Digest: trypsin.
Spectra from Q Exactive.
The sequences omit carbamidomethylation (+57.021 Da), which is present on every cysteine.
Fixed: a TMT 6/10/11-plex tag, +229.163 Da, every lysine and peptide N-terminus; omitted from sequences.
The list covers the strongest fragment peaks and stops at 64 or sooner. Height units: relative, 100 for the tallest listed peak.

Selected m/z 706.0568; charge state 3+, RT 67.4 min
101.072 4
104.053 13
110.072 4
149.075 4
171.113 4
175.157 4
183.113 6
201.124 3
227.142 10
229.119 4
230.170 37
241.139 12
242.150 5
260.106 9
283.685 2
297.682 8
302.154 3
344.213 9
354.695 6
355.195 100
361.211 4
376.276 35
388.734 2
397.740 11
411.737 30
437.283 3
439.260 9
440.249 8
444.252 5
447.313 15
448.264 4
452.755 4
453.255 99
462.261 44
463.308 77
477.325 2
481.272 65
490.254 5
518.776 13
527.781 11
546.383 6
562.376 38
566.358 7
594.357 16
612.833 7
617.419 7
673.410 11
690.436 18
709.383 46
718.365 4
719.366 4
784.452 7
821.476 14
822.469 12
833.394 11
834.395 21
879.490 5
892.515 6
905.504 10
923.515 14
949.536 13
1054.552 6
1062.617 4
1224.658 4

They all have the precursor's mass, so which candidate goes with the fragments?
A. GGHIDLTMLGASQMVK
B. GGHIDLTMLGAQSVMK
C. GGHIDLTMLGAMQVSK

Best fit: C
Counting the matched b and y ions gives 20 for A, 20 for B and 23 for C.

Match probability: 99%
Peak assignments: 101.072 (imm. Q), 104.053 (imm. M), 110.072 (imm. H), 171.113 (int LG), 201.124 (int ID-28), 229.119 (int ID), 230.170 (intact tag), 241.139 (b3(2+)), 242.150 (int LGA), 260.106 (int MQ), 297.682 (b4(2+)), 302.154 (int MLG), 344.213 (b2), 355.195 (b5(2+)), 376.276 (y1), 411.737 (b6(2+)), 453.255 (b7-18(2+)), 462.261 (b7(2+)), 463.308 (y2), 481.272 (b3), 518.776 (b8-18(2+)), 527.781 (b8(2+)), 562.376 (y3), 566.358 (a4), 594.357 (b4), 612.833 (b10(2+)), 673.410 (y4-17), 690.436 (y4), 709.383 (b5), 821.476 (y5), 822.469 (b6), 892.515 (y6), 905.504 (b7-18), 923.515 (b7), 949.536 (y7), 1054.552 (b8), 1062.617 (y8), 1224.658 (b10)